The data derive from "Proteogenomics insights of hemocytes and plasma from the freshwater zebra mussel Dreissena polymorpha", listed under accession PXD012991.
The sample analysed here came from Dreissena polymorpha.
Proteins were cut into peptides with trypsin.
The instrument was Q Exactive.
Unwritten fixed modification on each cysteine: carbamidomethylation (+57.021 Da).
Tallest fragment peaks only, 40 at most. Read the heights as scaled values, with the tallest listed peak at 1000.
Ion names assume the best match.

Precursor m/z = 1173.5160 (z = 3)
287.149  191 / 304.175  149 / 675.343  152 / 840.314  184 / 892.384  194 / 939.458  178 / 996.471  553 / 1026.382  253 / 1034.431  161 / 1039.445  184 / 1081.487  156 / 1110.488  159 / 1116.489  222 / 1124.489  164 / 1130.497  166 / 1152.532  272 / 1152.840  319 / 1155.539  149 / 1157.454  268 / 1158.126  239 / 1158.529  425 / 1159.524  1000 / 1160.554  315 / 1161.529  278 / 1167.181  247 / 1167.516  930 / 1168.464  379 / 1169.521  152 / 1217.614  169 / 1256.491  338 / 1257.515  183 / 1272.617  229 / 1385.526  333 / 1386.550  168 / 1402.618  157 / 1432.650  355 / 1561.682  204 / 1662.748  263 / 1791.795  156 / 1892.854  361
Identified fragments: 1159.524 = y10 | 1167.516 = p-18^3+ | 996.471 = y9 | 1892.854 = y16 | 1432.650 = y12 | 1256.491 = b11 | 1385.526 = b12 | 1157.454 = b10 | 1662.748 = y14 | 1026.382 = b9 | 1272.617 = y11 | 1561.682 = y13 | 840.314 = b8 | 939.458 = y8 | 1791.795 = y15 | 675.343 = y6
What it could be:
1. HGDGENTEWMVEKITETECIYGTYSQGVER | 0.99
Mods: only the fixed ones | Elemental formula: C149H224N40O55S2 | Error: -4.0 ppm | Cleavages seen: 15 of 29 | Protein: Lipoxygenase domain-containing protein (DPMN_013206, A0A9D4S276) | Organism: Dreissena polymorpha | Order not shown by the fragments: H1-E8, K13-I14, T23-Y24, S25-R30